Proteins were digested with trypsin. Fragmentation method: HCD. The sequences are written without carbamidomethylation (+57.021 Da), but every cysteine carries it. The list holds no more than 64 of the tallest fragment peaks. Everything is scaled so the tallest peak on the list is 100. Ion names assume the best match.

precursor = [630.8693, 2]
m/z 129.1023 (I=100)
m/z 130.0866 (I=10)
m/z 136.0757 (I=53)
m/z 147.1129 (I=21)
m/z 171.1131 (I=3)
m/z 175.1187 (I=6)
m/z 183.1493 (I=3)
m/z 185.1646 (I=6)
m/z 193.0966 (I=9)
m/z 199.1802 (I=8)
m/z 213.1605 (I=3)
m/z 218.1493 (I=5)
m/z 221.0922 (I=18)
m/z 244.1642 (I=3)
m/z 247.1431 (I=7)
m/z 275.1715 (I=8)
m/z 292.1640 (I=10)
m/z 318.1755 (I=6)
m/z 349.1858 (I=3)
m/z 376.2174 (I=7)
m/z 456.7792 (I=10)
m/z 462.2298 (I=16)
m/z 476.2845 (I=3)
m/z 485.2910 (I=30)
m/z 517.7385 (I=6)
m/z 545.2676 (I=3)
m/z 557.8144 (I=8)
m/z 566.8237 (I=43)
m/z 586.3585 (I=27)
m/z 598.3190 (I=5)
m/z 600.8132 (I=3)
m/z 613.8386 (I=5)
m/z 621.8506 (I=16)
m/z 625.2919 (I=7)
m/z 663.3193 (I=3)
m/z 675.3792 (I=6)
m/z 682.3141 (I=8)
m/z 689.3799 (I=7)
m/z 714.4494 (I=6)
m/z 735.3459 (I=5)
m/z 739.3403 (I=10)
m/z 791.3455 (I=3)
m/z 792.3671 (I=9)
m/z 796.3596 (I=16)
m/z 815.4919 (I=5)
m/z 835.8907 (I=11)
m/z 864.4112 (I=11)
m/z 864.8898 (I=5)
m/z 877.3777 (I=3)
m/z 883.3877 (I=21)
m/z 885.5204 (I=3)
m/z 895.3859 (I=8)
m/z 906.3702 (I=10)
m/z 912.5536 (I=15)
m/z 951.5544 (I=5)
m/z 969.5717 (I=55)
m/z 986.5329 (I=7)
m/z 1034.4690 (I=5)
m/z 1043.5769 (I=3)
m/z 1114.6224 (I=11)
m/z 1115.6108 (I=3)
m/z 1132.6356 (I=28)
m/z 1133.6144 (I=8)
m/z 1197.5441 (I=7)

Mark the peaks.
147.11 = y1 +K, 218.15 = y2 +A, 275.17 = y3 +G, 376.22 = y4 +T, 586.36 = y6 +PL, 714.45 = y7 +K, 815.49 = y8 +T, 912.55 = y9 +P, 456.78 = y9++, 969.57 = y10 +G, 485.29 = y10++, 1132.64 = y11 +Y, 566.82 = y11++, 292.16 = b2 +KY, 349.19 = b3 +G, 675.38 = b6 +PTK, 885.52 = b8 +PL, 1043.58 = b10 +TG, 1114.62 = b11 +A, 557.81 = b11++, 129.10 = y1-H2O, 130.09 = y1-NH3, 951.55 = y10-H2O, 476.28 = y10-H2O++, 1115.61 = y11-NH3, 193.10 = int. YG-CO, 221.09 = int. YG, 136.08 = imm. Y

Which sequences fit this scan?
KYGPTKPLTGAK
Posterior probability: 99%

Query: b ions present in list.
b2, b3, b6, b8, b10 and b11.